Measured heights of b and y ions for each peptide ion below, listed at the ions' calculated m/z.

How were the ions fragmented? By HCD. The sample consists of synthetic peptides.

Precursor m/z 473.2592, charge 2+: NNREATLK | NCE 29
147.113 999 y1
260.197 330 y2
343.664 80 b6(2+)
361.245 80 y3
385.194 90 b3
416.238 80 y7(2+)
432.282 90 y4
514.237 130 b4
561.324 30 y5
585.274 240 b5
686.322 989 b6
799.406 939 b7

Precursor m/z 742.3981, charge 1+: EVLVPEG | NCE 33
205.082 30 y2
229.118 529 b2
302.135 999 y3
342.202 539 b3
401.203 40 y4
441.271 30 b4

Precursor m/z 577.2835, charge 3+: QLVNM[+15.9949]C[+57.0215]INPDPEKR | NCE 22
242.150 125 b2
265.158 146 y4(2+)
303.214 104 y2
341.218 83 b3
371.198 291 y6(2+)
428.220 166 y7(2+)
484.762 83 y8(2+)
529.309 187 y4
564.777 291 y9(2+)
638.295 270 y10(2+)
695.316 999 y11(2+)
741.389 333 y6
744.850 770 y12(2+)
762.327 42 b6
801.392 62 y13(2+)
855.432 146 y7
989.454 42 b8

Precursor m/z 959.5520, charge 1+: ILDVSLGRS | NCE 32
227.175 60 b2
319.172 20 y3
342.202 200 b3
432.257 60 y4
441.271 40 b4
519.289 60 y5
528.303 50 b5
618.357 999 y6
733.384 40 y7
846.468 30 y8
854.509 140 b8